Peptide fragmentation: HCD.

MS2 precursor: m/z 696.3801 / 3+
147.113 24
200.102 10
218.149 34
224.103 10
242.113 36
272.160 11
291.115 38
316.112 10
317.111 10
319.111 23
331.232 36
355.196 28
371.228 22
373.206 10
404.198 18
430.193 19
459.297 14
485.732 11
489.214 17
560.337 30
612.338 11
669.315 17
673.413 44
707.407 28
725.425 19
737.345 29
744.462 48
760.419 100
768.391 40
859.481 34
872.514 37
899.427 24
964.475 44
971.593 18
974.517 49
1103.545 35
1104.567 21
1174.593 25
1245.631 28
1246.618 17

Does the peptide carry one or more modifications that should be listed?
No, nothing to report.

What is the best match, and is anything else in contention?
ASTIVSALVAAEDVSDNIIAK
Match confidence: high

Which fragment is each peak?
y1 147.113; y2 218.149; b3-H2O 242.113; int. SAL 272.160; int. AED 316.112; int. SDN 317.111; y3 331.232; b4-H2O 355.196; int. IVSA 371.228; b4 373.206; int. SDNI 430.193; b7-H2O 612.338; b8-H2O 725.425; y7 760.419; y8 859.481; y9 974.517; y10 1103.545; y11 1174.593; y12 1245.631

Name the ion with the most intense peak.
Ion: y7. m/z: 760.419. Corresponds to the last 7 residues (SDNIIAK), charge 1+.

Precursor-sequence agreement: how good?
Calculated m/z: 696.3792; error: +1.3 ppm.